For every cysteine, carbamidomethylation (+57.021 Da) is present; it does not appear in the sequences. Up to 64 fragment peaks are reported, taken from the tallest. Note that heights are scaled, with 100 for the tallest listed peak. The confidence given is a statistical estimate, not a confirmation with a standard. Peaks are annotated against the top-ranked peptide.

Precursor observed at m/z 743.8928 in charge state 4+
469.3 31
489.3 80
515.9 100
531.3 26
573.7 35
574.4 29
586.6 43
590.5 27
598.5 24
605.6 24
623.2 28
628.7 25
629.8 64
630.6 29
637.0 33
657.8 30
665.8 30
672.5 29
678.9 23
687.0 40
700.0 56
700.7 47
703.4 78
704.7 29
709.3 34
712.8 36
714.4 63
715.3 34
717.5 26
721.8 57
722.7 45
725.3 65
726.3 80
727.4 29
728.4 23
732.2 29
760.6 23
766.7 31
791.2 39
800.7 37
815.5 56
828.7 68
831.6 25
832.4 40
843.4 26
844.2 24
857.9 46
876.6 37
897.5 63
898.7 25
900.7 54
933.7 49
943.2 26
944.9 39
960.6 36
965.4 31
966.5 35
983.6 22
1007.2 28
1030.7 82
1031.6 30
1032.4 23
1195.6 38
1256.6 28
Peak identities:
* 489.3 = y5
* 717.5 = y7 +DI
* 832.4 = y8 +D
* 960.6 = y9 +Q
* 672.5 = y13^2
* 721.8 = y14^2 +V
* 983.6 = b10
* 1195.6 = b12 +LV
* 598.5 = b12^2
* 815.5 = b16^2
* 943.2 = b19^2 +GPT
* 1007.2 = b20^2 +Q
Peptide candidates:
1) SAAVVENNVVLVHPTVGPTQQDDISGAVR (prob. 0.90)
Mods: none | Chemical formula: C127H210N38O44 | Monoisotopic mass: 2971.5363 Da | Intensity explained: 18% | Backbone bonds with an ion: 9 of 28 | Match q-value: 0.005 | Precursor neutral mass: 2971.542 Da | Residues the ladder does not order: S1-V10, L11-V12, H13-T15, G17-T19, D23-I24, S25-R29

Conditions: The sample: organism: Thraustochytrium sp; strain: ATCC 26185; material: cells; treatment: NaCl 0 g/L. Digestion of the proteins employed trypsin. The peptide ions were fragmented by CID. Fragment m/z values are accurate only to about 0.5.